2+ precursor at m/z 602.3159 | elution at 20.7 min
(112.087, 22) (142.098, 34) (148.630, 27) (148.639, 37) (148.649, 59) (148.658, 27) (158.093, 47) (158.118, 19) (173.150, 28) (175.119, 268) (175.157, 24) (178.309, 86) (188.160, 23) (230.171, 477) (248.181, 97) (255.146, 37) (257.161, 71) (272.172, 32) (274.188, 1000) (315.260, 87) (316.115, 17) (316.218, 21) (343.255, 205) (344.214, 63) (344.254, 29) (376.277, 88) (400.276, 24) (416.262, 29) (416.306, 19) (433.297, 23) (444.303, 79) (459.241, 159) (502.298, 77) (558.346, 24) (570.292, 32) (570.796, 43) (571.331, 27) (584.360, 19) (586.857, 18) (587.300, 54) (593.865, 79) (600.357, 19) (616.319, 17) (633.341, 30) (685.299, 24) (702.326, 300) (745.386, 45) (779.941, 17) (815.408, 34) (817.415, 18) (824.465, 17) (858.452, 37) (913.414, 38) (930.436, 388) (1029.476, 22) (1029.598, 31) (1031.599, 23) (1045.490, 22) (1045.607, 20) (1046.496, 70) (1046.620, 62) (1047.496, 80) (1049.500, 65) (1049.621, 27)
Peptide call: [TMT6plex]-NDQDIDVR
Certainty: 0.99
Modified residues: a TMT 6/10/11-plex tag on the N-terminus | Theoretical neutral mass: 1202.6094 Da | Error: +6.5 ppm | Explained intensity: 61% | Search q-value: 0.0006 | Neutral mass: 1202.617 Da | Order not fixed by the main ion series: none
Peak identities:
(112.087, 22)[immonium R-NH3] (142.098, 34)[?] (148.630, 27)[?] (148.639, 37)[?] (148.649, 59)[?] (148.658, 27)[?] (158.093, 47)[y1-NH3] (158.118, 19)[?] (173.150, 28)[?] (175.119, 268)[y1] (175.157, 24)[?] (178.309, 86)[?] (188.160, 23)[?] (230.171, 477)[cleaved tag] (248.181, 97)[?] (255.146, 37)[?] (257.161, 71)[y2-NH3] (272.172, 32)[?] (274.188, 1000)[y2] (315.260, 87)[?] (316.115, 17)[?] (316.218, 21)[a1] (343.255, 205)[?] (344.214, 63)[b1] (344.254, 29)[?] (376.277, 88)[?] (400.276, 24)[?] (416.262, 29)[?] (416.306, 19)[?] (433.297, 23)[?] (444.303, 79)[?] (459.241, 159)[b2] (502.298, 77)[y4] (558.346, 24)[?] (570.292, 32)[?] (570.796, 43)[?] (571.331, 27)[?] (584.360, 19)[?] (586.857, 18)[?] (587.300, 54)[b3] (593.865, 79)[?] (600.357, 19)[?] (616.319, 17)[?] (633.341, 30)[?] (685.299, 24)[b4-NH3] (702.326, 300)[b4] (745.386, 45)[y6] (779.941, 17)[?] (815.408, 34)[b5] (817.415, 18)[?] (824.465, 17)[?] (858.452, 37)[?] (913.414, 38)[b6-NH3] (930.436, 388)[b6] (1029.476, 22)[?] (1029.598, 31)[?] (1031.599, 23)[?] (1045.490, 22)[?] (1045.607, 20)[?] (1046.496, 70)[?] (1046.620, 62)[?] (1047.496, 80)[?] (1049.500, 65)[?] (1049.621, 27)[?]

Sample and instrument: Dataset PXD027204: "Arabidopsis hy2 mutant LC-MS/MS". The sample was sourced from Arabidopsis thaliana. Seedlings lysed in urea/SDS buffer, FASP digestion, TMT6 labelling, offline pre-fractionation on Ultimate 3000, nano-LC-MS/MS on Orbitrap Fusion Lumos with EASY-nLC; Proteome Discoverer 2.1 and Scaffold Q+. Sample conditions: strain: Col-4; material: seedlings; genotype: wild type; medium: half-strength Murashige and Skoog, 1% sucrose, agar; fraction: 5. Protein cleavage by trypsin. The fragmentation method was HCD, and the measurements were made on Orbitrap Fusion Lumos.